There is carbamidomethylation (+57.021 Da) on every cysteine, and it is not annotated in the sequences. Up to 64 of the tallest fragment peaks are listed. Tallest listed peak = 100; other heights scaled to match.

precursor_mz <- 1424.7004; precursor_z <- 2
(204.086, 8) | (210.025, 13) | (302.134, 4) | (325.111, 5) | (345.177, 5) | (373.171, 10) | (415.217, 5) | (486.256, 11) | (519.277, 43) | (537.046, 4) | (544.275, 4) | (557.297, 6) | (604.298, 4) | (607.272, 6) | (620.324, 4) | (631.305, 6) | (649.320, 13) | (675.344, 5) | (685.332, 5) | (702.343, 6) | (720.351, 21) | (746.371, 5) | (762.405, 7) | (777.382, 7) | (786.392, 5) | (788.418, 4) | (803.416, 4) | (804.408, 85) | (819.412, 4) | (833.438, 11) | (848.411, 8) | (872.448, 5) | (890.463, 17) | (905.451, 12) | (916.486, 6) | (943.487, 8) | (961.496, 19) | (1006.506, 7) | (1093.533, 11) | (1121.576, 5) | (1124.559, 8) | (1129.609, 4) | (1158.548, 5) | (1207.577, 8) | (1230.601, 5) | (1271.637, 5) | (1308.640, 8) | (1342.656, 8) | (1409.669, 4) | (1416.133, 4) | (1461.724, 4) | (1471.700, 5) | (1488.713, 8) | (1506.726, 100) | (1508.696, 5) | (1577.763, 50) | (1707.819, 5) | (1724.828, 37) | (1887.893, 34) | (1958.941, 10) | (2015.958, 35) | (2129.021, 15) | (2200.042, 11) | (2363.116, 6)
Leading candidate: ASDVLYALGAYFAPTTNSTTPSTPSTSK [0.99]
Modified residues: none; Formula: C126H194N30O45; Matched intensity: 83%; Bond coverage: 19 of 27; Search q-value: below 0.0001
Peak assignments: 302.13: internal SDV; 345.18: a4; 373.17: b4; 415.22: internal SDVL; 486.26: b5; 519.28: y5; 620.32: y6; 631.31: b6-H2O; 649.32: b6; 702.34: b7-H2O; 720.35: b7; 786.39: y8-H2O; 804.41: y8; 833.44: b8; 872.45: b9-H2O; 890.46: b9; 905.45: y9; 943.49: b10-H2O; 961.50: b10; 1006.51: y10; 1093.53: y11; 1124.56: b11; 1207.58: y12; 1271.64: b12; 1308.64: y13; 1342.66: b13; 1409.67: y14; 1488.71: y15-H2O; 1506.73: y15; 1577.76: y16; 1707.82: y17-NH3; 1724.83: y17; 1887.89: y18; 1958.94: y19; 2015.96: y20; 2129.02: y21; 2200.04: y22; 2363.12: y23

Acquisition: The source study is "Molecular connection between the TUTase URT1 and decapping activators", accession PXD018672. Sample source (organism): Arabidopsis thaliana. enzyme=trypsin.